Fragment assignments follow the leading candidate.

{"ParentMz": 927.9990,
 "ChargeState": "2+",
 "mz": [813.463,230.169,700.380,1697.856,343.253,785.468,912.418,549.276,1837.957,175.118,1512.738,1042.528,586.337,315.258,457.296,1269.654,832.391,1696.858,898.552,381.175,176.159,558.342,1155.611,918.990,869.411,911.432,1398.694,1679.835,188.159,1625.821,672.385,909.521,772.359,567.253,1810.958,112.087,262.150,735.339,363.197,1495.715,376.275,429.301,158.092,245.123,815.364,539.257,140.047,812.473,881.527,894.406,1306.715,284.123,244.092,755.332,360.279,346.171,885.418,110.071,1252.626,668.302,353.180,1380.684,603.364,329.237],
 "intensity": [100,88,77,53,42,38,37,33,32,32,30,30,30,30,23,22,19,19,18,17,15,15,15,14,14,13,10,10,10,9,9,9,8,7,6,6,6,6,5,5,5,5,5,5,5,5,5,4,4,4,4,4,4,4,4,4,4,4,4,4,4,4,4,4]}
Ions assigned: y1+ +R at 175.118, y2+ +S at 262.150, y3+ +T at 363.197, y4+ +W at 549.276, y6+ +GE at 735.339, y7+ +P at 832.391, y9+ +LP at 1042.528, y10+ +L at 1155.611, y11+ +N at 1269.654, y12+ +E at 1398.694, y13+ +N at 1512.738, b1+ +[+229.1629]-L at 343.253, b2+ +N at 457.296, b3+ +E at 586.337, b4+ +N at 700.380, b5+ +L at 813.463, b10+ at 1306.715, y1-NH3+ at 158.092, y2-NH3+ at 245.123, y3-NH3+ at 346.171, y7-NH3+ at 815.364, y8-H2O+ at 911.432, y8-NH3+ at 912.418, y11-NH3+ at 1252.626, y12-H2O+ at 1380.684, y13-NH3+ at 1495.715, b6-NH3+ at 909.521, a1+ at 315.258, a2+ at 429.301, a3+ at 558.342, a4+ at 672.385, a5+ at 785.468, prec-H2O++ at 918.990, internal NE at 244.092, internal PGE at 284.123, internal PPGE at 381.175, internal PPGEW at 567.253, internal PPGEWT at 668.302, R-NH3 immonium at 112.087, whole tag at 230.169
Sequence: [+229.1629]-LNENLLPPGEWTSR
Estimated probability: 0.99
Mods: a TMT 6/10/11-plex tag on the N-terminus
Theoretical neutral mass: 1853.9839 Da
Error: -0.2 ppm
Share of listed intensity explained: 77%
Species: Nematostella vectensis
Residues the ladder does not order: L6-P7, G9-E10

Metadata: The analysed material came from Nematostella vectensis. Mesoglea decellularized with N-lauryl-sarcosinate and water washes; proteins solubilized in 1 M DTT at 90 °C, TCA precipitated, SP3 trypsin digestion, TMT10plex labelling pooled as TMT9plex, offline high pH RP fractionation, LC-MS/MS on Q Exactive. Recorded for this sample: material: decellularized mesoglea (extracellular matrix). Digested with trypsin. What were the spectra measured on? Q Exactive.